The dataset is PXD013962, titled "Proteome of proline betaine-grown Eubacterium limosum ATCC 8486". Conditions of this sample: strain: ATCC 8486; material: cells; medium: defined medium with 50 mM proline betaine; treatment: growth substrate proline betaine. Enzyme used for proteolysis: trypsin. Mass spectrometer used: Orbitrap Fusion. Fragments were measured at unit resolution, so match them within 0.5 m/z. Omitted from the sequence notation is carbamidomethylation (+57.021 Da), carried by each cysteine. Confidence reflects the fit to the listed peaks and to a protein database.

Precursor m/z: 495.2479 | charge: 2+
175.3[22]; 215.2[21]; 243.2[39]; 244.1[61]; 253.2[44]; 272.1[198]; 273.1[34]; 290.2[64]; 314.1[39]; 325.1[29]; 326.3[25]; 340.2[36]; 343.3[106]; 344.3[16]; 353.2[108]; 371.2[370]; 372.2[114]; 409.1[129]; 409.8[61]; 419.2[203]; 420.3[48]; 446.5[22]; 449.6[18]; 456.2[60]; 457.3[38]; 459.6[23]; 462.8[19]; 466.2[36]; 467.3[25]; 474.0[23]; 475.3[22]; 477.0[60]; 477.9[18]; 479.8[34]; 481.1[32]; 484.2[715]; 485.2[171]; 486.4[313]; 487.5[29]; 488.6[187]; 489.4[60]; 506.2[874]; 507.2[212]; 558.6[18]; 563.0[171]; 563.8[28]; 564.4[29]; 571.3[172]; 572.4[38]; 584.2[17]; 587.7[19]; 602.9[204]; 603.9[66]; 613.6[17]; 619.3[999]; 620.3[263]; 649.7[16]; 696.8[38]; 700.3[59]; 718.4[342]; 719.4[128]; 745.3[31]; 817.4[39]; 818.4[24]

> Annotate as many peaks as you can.
244.1 is a(3)+ | 272.1 is b(3)+ | 290.2 is y(2)+ | 353.2 is b(4)-H2O+ | 371.2 is b(4)+ | 372.2 is b(4)+ M+1 | 419.2 is y(3)+ | 420.3 is y(3)+ M+1 | 466.2 is b(5)-H2O+ | 484.2 is b(5)+ | 485.2 is b(5)+ M+1 | 486.4 is prec-H2O++ | 506.2 is y(4)+ | 507.2 is y(4)+ M+1 | 571.3 is b(6)+ | 572.4 is b(6)+ M+1 | 619.3 is y(5)+ | 620.3 is y(5)+ M+1 | 718.4 is y(6)+ | 719.4 is y(6)+ M+1 | 817.4 is y(7)+ | 818.4 is y(7)+ M+1

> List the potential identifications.
1. GDVVISEDR [99%]